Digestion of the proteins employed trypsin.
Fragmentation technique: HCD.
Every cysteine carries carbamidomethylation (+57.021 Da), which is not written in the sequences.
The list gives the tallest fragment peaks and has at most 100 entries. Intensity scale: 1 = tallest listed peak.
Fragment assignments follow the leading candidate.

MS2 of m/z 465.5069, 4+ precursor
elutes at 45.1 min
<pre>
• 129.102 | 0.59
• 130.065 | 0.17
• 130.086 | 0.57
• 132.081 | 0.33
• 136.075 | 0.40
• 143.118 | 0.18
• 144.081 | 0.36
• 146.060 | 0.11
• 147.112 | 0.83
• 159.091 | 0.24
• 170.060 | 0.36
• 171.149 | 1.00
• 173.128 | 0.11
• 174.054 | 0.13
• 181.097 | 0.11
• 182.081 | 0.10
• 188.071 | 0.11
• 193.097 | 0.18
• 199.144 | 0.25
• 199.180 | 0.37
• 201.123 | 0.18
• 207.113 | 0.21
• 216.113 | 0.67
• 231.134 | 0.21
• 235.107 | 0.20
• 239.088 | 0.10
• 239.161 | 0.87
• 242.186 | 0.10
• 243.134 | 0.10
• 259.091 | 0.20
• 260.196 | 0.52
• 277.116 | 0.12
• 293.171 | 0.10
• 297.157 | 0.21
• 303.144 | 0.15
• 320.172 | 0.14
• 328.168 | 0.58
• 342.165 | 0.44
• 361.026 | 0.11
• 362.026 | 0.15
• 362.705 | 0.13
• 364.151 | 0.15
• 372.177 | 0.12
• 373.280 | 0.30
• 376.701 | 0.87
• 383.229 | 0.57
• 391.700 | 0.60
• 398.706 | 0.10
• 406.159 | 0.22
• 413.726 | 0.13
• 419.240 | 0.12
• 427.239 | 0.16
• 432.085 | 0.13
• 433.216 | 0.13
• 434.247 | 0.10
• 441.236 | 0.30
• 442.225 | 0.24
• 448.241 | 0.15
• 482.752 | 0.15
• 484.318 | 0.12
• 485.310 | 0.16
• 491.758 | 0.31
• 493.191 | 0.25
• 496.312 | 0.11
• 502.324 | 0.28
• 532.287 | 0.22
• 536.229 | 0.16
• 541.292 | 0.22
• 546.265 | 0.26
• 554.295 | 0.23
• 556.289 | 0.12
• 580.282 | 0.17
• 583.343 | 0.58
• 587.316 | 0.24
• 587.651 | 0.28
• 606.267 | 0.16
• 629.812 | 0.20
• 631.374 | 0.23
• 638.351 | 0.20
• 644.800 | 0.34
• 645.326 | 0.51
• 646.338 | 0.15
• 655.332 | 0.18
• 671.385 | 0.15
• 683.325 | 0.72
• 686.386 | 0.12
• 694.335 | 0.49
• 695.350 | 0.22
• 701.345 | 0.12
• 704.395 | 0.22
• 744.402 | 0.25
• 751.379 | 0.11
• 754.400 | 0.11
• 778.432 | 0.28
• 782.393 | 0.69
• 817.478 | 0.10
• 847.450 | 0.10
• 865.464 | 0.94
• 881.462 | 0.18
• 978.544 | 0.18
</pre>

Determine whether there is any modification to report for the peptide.
No modifications to list.

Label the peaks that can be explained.
171.149 -> a2; 865.464 -> y7; 147.112 -> y1; 129.102 -> y1-H2O; 130.086 -> y1-NH3; 260.196 -> y2; 136.075 -> Imm-Y; 441.236 -> b7²⁺; 373.280 -> y3; 587.651 -> y14³⁺+i; 778.432 -> y6; 502.324 -> y4; 546.265 -> internal YRPE; 744.402 -> b6; 493.191 -> internal SFEE; 199.144 -> b2; 587.316 -> y14³⁺; 554.295 -> y13³⁺; 406.159 -> internal FEE; 532.287 -> b9-H2O²⁺; 541.292 -> b9²⁺; 881.462 -> b7; 978.544 -> y8; 364.151 -> internal SFE; 419.240 -> internal VYR; 372.177 -> internal EEL; 242.186 -> y2-H2O; 847.450 -> y7-H2O

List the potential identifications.
VVYRPEHISFEELLK
Match confidence: 0.99
Alternatives: nothing close